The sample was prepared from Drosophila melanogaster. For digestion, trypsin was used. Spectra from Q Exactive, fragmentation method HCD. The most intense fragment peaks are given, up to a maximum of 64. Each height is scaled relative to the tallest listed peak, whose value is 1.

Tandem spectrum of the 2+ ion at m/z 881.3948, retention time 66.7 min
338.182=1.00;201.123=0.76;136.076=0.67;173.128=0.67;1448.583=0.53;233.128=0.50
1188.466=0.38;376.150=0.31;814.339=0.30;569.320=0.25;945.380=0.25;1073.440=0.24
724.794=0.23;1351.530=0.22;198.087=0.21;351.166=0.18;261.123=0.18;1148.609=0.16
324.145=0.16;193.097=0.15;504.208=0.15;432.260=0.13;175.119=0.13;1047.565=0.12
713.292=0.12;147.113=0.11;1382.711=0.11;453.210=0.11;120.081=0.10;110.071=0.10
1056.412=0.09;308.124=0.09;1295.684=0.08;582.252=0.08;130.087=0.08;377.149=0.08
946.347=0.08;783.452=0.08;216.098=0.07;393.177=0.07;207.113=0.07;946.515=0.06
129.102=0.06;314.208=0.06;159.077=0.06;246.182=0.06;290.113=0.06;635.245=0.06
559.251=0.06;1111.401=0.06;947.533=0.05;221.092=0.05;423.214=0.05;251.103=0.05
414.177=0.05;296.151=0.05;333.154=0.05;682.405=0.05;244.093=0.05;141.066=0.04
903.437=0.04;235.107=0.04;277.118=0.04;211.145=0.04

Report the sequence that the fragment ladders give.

The precursor, m/z 881.3948 with charge state 2+, has neutral mass 1760.775 Da.

y-ion series, C-terminus onward, starting at 19.018 (water plus a proton):
y1 175.119: +156.101 = R
y2 338.182: +163.063 = Y
y3 453.210: +115.028 = D
y4 582.252: +129.042 = E
y5 713.292: +131.040 = M
y6 814.339: +101.047 = T
y7 945.380: +131.041 = M
y8 1073.440: +128.060 = Q
y9 1188.466: +115.026 = D
y10 1351.530: +163.064 = Y
y11 1448.583: +97.053 = P
The last y ion falls 313.20 short of MH+, which corresponds to a gap of unknown composition

b ladder from the N-terminus, baseline proton = 1.007:
b2 201.123: +200.116 = maybe L/I + S, or T + V; order not shown
b3 314.208: +113.085 = L/I

So far the sequence reads <200.116>LPYDQMTMEDYR, with masses in place of the unread parts. Any L could be I.

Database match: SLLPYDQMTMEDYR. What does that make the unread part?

SL weighs 200.116, for the gap of 200.116.
Peptide mass: 1760.775 Da (calculated).

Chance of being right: 0.99
Peak annotations: {"136.076": "imm(Y)", "173.128": "a2", "175.119": "y1", "201.123": "b2", "211.145": "int. LP", "216.098": "int. DQ-CO", "233.128": "int. PY-CO", "244.093": "int. DQ", "261.123": "int. PY", "314.208": "b3", "338.182": "y2", "376.150": "int. PYD", "453.210": "y3", "504.208": "int. PYDQ", "582.252": "y4", "635.245": "int. PYDQM", "713.292": "y5", "724.794": "y11++", "814.339": "y6", "945.380": "y7", "1056.412": "y8-NH3", "1073.440": "y8", "1188.466": "y9", "1351.530": "y10", "1448.583": "y11"}